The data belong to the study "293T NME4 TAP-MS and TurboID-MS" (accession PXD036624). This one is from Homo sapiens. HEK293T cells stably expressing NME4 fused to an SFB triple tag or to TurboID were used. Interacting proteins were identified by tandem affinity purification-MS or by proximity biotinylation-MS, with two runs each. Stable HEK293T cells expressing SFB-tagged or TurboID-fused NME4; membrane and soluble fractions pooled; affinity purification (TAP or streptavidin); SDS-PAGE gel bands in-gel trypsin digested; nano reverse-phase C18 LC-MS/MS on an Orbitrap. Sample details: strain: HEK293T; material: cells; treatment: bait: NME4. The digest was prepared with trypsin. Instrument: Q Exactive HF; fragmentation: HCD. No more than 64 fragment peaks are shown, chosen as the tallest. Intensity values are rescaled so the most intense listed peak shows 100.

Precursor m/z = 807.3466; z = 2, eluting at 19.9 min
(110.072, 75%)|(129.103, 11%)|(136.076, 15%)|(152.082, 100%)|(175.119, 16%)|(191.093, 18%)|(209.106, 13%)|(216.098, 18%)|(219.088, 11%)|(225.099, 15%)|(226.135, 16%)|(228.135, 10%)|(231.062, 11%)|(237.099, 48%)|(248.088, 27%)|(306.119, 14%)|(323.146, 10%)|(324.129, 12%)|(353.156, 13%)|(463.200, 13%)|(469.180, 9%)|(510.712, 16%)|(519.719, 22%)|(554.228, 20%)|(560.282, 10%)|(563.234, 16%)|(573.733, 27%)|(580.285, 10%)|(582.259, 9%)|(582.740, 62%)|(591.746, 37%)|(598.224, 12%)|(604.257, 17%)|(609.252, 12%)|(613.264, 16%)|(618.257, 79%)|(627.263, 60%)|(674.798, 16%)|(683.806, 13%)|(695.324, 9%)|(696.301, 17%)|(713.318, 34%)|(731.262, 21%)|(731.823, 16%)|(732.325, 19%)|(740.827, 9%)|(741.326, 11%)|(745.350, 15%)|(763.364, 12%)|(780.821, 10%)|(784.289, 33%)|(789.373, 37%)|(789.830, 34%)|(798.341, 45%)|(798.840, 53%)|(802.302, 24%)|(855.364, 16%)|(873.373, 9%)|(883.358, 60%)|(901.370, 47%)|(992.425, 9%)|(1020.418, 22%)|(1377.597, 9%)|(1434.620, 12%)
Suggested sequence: (+42.01)-HGSYEDAVHSGALND, probability 0.70; anything else, probability 0.30
Peaks accounted for:
248.088  y2+
713.318  y7+
1377.597  y13+
1434.620  y14+
237.099  b2+
324.129  b3+
731.262  b6+
802.302  b7+
901.370  b8+
519.719  b9++
563.234  b10++
591.746  b11++
627.263  b12++
683.806  b13++
740.827  b14++
231.062  y2-NH3+
696.301  y7-NH3+
219.088  b2-H2O+
306.119  b3-H2O+
469.180  b4-H2O+
598.224  b5-H2O+
784.289  b7-H2O+
883.358  b8-H2O+
1020.418  b9-H2O+
510.712  b9-H2O++
554.228  b10-H2O++
582.740  b11-H2O++
618.257  b12-H2O++
674.798  b13-H2O++
731.823  b14-H2O++
152.082  a1+
209.106  a2+
873.373  a8+
798.341  precursor-H2O++
798.840  precursor-NH3++
216.098  internal SGA
225.099  internal HS
228.135  internal LN
353.156  internal HSGA
110.072  immonium H
136.076  immonium Y
732.325  b14-H2O++ 13C
741.326  b14++ 13C